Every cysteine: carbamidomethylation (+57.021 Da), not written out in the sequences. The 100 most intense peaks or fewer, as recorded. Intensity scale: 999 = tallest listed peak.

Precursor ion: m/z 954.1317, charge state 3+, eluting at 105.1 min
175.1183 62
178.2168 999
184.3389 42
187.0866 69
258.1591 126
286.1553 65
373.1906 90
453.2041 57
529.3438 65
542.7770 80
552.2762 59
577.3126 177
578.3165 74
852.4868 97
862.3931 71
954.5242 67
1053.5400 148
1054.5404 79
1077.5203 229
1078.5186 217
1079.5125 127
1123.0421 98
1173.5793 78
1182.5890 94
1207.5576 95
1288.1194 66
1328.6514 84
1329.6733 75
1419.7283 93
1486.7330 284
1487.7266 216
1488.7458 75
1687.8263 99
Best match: VWSMLADLEESLGTFQSTK[+114.0429]AVYDR
Estimated confidence: probable
Modified residues: a diglycine remnant of ubiquitin on K19; Theoretical neutral mass: 2859.3749 Da; Mass error: -0.6 ppm; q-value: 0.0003; Protein: Pre-mRNA-splicing factor SYF1 (XAB2, Q9HCS7); Residues: 486-509; Neutral mass: 2859.373 Da
Fragment ions:
- 175.1183: y1
- 258.1591: a2
- 286.1553: b2
- 373.1906: b3
- 453.2041: y3
- 552.2762: y4
- 1053.5400: y8
- 1054.5404: y8 isotope
- 1288.1194: y22^2
- 1328.6514: y10
- 1486.7330: y12
- 1487.7266: y12 isotope

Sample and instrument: The sample under study is from Homo sapiens. Conditions of this sample: strain: HEK293T; material: cells; genotype: mysterin RING finger mutant (H4014N) overexpression; extract: K-ε-GG ubiquitin remnant peptide enrichment. Proteins were subjected to digestion with trypsin. How were the spectra acquired? On Orbitrap Fusion Lumos, using HCD.